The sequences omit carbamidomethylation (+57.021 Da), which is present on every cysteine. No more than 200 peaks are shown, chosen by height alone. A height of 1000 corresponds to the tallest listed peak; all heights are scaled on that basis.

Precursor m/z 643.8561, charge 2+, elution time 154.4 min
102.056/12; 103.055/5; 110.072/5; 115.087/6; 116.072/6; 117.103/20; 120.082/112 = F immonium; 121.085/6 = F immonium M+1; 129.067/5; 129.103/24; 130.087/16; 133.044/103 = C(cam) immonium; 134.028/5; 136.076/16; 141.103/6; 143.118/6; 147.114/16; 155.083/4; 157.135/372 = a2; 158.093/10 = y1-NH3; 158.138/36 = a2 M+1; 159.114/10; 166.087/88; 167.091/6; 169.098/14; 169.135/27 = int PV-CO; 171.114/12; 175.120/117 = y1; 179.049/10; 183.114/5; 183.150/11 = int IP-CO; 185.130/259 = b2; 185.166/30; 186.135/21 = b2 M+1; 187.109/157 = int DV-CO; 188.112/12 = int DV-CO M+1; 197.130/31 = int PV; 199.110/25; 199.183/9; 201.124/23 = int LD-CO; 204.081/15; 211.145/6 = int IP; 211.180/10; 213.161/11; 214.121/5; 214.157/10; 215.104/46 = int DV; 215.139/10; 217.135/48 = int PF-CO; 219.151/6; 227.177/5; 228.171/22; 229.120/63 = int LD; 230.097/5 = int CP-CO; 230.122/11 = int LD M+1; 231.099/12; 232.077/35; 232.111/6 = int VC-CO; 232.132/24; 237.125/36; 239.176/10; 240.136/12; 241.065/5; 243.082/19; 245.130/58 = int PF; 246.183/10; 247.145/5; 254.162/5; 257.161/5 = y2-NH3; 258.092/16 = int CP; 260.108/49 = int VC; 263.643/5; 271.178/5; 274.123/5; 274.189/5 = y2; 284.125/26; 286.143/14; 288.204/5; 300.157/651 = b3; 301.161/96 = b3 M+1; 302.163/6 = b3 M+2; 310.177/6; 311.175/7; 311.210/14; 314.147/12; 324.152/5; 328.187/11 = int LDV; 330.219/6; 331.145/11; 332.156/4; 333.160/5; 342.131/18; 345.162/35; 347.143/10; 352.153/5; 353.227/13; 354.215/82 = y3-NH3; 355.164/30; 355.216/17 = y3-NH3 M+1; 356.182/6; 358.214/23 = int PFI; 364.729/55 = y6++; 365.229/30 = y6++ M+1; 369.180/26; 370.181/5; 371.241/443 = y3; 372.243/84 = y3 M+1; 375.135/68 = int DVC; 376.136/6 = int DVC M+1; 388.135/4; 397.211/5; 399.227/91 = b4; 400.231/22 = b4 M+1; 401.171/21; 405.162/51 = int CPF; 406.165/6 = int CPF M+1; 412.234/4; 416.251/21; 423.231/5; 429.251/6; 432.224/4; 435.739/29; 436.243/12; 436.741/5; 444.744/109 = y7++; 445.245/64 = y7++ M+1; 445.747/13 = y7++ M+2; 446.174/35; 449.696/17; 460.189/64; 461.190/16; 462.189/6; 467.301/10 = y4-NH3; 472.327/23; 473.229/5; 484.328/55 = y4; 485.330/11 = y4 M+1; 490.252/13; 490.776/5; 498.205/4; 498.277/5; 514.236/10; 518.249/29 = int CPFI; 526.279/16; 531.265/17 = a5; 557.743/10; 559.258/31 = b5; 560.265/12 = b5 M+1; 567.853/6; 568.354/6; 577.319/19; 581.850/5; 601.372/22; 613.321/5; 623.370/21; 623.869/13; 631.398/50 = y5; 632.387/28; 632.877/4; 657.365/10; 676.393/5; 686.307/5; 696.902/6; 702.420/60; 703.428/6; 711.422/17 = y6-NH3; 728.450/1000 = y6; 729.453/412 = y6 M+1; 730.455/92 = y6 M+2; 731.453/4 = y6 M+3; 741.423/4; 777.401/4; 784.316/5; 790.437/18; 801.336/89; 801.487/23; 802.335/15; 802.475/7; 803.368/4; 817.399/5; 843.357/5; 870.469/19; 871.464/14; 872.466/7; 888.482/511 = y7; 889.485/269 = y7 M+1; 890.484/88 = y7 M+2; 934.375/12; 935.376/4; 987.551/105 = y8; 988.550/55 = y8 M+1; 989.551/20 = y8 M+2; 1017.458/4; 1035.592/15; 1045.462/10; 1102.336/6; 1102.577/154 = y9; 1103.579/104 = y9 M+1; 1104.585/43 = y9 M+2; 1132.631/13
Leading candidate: ALDVCPFIPVR
Certainty: very strong
Chemical formula: C59H95N15O15S | Calculated mass: 1285.6853 Da | Share of listed intensity explained: 79% | Cleavages seen: 9 of 10 | Species: Homo sapiens

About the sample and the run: Sample source (organism): Homo sapiens. The sample: method: Q Exactive, LC-MS/MS. Precursors were fragmented using HCD.